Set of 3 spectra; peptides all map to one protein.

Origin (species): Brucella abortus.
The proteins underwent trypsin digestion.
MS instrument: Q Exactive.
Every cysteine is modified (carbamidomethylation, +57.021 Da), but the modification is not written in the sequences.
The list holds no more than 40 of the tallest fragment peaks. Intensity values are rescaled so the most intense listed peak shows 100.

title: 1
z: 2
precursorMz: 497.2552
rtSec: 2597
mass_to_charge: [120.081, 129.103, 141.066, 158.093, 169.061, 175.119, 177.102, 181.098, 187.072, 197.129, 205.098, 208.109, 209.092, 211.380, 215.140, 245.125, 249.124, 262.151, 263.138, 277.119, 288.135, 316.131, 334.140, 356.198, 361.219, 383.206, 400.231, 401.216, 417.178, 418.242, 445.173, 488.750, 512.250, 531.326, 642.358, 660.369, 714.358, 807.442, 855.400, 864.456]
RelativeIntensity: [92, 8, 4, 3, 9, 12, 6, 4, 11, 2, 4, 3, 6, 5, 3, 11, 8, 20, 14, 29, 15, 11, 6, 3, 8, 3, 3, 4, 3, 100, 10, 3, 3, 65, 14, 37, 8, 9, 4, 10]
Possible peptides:
* EGFELGVSR | confident
Explained peaks:
  120.081 imm F
  158.093 y1-NH3+
  169.061 b2-H2O+
  175.119 y1+
  177.102 internal GF-CO
  187.072 b2+
  205.098 internal GF
  245.125 y2-NH3+
  249.124 internal FE-CO
  262.151 y2+
  277.119 internal FE
  316.131 b3-H2O+
  334.140 b3+
  361.219 y3+
  400.231 y4-H2O+
  401.216 y4-NH3+
  418.242 y4+
  445.173 b4-H2O+
  531.326 y5+
  642.358 y6-H2O+
  660.369 y6+
  807.442 y7+
  864.456 y8+

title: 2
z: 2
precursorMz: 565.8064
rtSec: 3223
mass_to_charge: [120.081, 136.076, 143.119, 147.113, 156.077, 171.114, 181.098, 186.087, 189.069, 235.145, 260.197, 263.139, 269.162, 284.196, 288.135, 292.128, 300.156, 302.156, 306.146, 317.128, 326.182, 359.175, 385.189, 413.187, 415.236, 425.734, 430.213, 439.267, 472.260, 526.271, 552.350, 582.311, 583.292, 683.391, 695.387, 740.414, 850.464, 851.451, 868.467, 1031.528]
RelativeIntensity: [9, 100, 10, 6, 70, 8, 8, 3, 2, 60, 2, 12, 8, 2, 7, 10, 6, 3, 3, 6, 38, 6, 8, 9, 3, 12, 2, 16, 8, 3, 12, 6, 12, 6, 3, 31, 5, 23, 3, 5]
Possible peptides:
* VYQGMLIGIH | confident
Explained peaks:
  136.076 imm Y
  143.119 internal IG-CO
  156.077 y1+
  171.114 internal IG
  186.087 internal QG
  189.069 internal GM
  235.145 a2+
  263.139 b2+
  269.162 y2+
  284.196 internal LIG
  292.128 internal YQ
  302.156 internal GML
  317.128 internal QGM
  326.182 y3+
  415.236 internal GMLI
  430.213 b4-H2O+
  439.267 y4+
  552.350 y5+
  683.391 y6+
  740.414 y7+
  851.451 y8-NH3+
  868.467 y8+
  1031.528 y9+

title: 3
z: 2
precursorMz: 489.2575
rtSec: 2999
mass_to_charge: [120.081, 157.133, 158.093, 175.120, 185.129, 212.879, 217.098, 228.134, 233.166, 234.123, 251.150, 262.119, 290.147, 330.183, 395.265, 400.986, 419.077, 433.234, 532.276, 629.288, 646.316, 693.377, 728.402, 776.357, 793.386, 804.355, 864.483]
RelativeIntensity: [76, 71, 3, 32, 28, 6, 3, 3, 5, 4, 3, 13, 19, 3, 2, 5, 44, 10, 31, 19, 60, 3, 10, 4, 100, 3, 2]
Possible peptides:
* ALFNLEDR | confident
Explained peaks:
  120.081 imm F
  157.133 a2+
  158.093 y1-NH3+
  175.120 y1+
  185.129 b2+
  228.134 internal NL
  234.123 internal FN-CO
  262.119 internal FN
  290.147 y2+
  532.276 y4+
  629.288 y5-NH3+
  646.316 y5+
  776.357 y6-NH3+
  793.386 y6+

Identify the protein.
Large ribosomal subunit assembly factor BipA (bipA, Q578Z6).

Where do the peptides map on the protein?
EGFELGVSR (375-383), ALFNLEDR (499-506), VYQGMLIGIH (517-526).

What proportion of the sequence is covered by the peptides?
Covered: 27 of 608 residues = 4%.